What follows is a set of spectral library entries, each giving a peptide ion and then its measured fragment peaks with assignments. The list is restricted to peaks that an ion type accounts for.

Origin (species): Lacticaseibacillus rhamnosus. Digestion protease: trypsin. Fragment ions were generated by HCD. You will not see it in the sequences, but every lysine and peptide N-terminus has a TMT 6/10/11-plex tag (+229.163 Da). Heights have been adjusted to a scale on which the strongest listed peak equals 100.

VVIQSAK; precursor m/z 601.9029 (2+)
230.1702 / 100.0 = tag ion | 301.2440 / 18.0 = a1 | 329.2386 / 33.4 = b1 | 376.2761 / 30.7 = y1 |
428.3078 / 25.5 = b2 | 447.3142 / 4.9 = y2 | 534.3455 / 18.6 = y3 | 541.3912 / 12.2 = b3 |
645.3770 / 5.3 = y4-NH3 | 662.4052 / 23.7 = y4 | 669.4484 / 12.4 = b4 | 756.4809 / 5.9 = b5 |
758.4598 / 42.1 = y5-NH3 | 775.4872 / 16.0 = y5 | 857.5266 / 5.7 = y6-NH3 | 874.5616 / 21.4 = y6
Assignment confidence: 0.90

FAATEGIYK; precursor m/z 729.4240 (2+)
230.1702 / 100.0 = tag ion | 349.2432 / 20.5 = a1 | 376.2771 / 34.0 = y1 | 377.2392 / 38.2 = b1 |
420.2812 / 7.4 = a2 | 448.2754 / 32.2 = b2 | 491.3212 / 7.0 = a3 | 519.3125 / 23.5 = b3 |
532.3091 / 11.0 = y8-H2O^2 | 539.3397 / 41.2 = y2 | 620.3572 / 14.3 = b4 | 652.4174 / 8.6 = y3 |
709.4458 / 32.2 = y4 | 749.4029 / 19.1 = b5 | 806.4233 / 24.2 = b6 | 838.4839 / 19.6 = y5 |
919.5093 / 29.8 = b7 | 939.5303 / 16.0 = y6 | 1010.5720 / 27.0 = y7 | 1081.6068 / 31.1 = y8
Assignment confidence: 0.99

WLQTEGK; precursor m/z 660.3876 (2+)
230.1701 / 100.0 = tag ion | 376.2750 / 8.4 = y1 | 388.2544 / 20.9 = a1 | 416.2494 / 55.9 = b1 |
433.2970 / 31.5 = y2 | 501.3378 / 6.1 = a2 | 529.3334 / 33.2 = b2 | 544.3280 / 2.2 = y3-H2O |
562.3391 / 17.9 = y3 | 629.3936 / 5.0 = a3 | 651.3870 / 9.9 = parent-H2O^2 | 651.8800 / 21.3 = parent-NH3^2 |
657.3928 / 25.4 = b3 | 663.3879 / 36.3 = y4 | 730.4487 / 1.6 = a4 | 758.4391 / 10.6 = b4 |
773.4319 / 5.8 = y5-H2O | 774.4230 / 9.8 = y5-NH3 | 791.4469 / 36.5 = y5 | 859.4865 / 3.3 = a5 |
887.4828 / 15.3 = b5 | 904.5303 / 48.5 = y6 | 944.5056 / 5.3 = b6
Assignment confidence: 0.99

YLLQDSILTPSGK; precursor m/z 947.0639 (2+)
230.1701 / 50.8 = tag ion | 393.2337 / 39.7 = b1 | 433.2990 / 13.9 = y2 | 506.3186 / 32.7 = b2 |
617.3817 / 100.0 = y4 | 619.4036 / 30.6 = b3 | 718.4296 / 44.1 = y5 | 831.5110 / 23.1 = y6 |
862.4858 / 37.8 = b5 | 938.5472 / 19.7 = parent-NH3^2 | 944.5966 / 14.0 = y7 | 949.5242 / 23.4 = b6 |
1031.6324 / 28.3 = y8 | 1044.5959 / 15.0 = b7-H2O | 1062.6108 / 17.8 = b7 | 1146.6512 / 15.5 = y9 |
1175.6882 / 28.5 = b8 | 1276.7424 / 16.8 = b9 | 1387.8030 / 14.2 = y11
Assignment confidence: 0.99

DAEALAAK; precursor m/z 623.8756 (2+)
230.1702 / 100.0 = tag ion | 345.1975 / 49.2 = b1 | 376.2762 / 46.1 = y1 | 388.2399 / 11.7 = a2 |
416.2348 / 15.6 = b2 | 447.3131 / 48.1 = y2 | 517.2817 / 13.9 = a3 | 518.3500 / 49.9 = y3 |
545.2759 / 46.8 = b3 | 614.8713 / 12.7 = parent-H2O^2 | 616.3149 / 47.1 = b4 | 631.4349 / 24.2 = y4 |
701.4077 / 9.5 = a5 | 702.4686 / 37.5 = y5 | 729.3986 / 48.2 = b5 | 800.4358 / 46.5 = b6 |
831.5115 / 21.8 = y6 | 871.4743 / 24.1 = b7 | 902.5539 / 31.7 = y7
Assignment confidence: 0.99

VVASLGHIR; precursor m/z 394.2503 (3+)
110.0713 / 26.4 = immonium H | 112.0869 / 2.5 = immonium R-NH3 | 167.0926 / 3.2 = internal GH-CO | 171.1130 / 2.6 = internal VA |
175.1190 / 23.0 = y1 | 195.0875 / 22.1 = internal GH | 213.1342 / 29.1 = y3^2 | 230.1700 / 14.1 = tag ion |
241.6449 / 23.5 = y4^2 | 271.1765 / 4.1 = y2-NH3 | 288.2032 / 20.8 = y2 | 298.1873 / 7.3 = y5^2 |
301.2437 / 7.9 = a1 | 308.1721 / 9.3 = internal LGH | 329.2387 / 31.5 = b1 | 408.2350 / 3.3 = y3-NH3 |
425.2625 / 16.6 = y3 | 428.3069 / 52.0 = b2 | 465.2556 / 7.1 = y4-NH3 | 471.3465 / 2.8 = a3 |
482.2834 / 100.0 = y4 | 499.3439 / 60.0 = b3 | 558.3823 / 6.8 = a4 | 568.3661 / 27.4 = b4-H2O |
586.3763 / 72.6 = b4 | 595.3680 / 25.4 = y5 | 681.4503 / 3.3 = b5-H2O | 682.3997 / 13.2 = y6 |
753.4370 / 4.7 = y7 | 756.4794 / 5.9 = b6
Assignment confidence: 0.99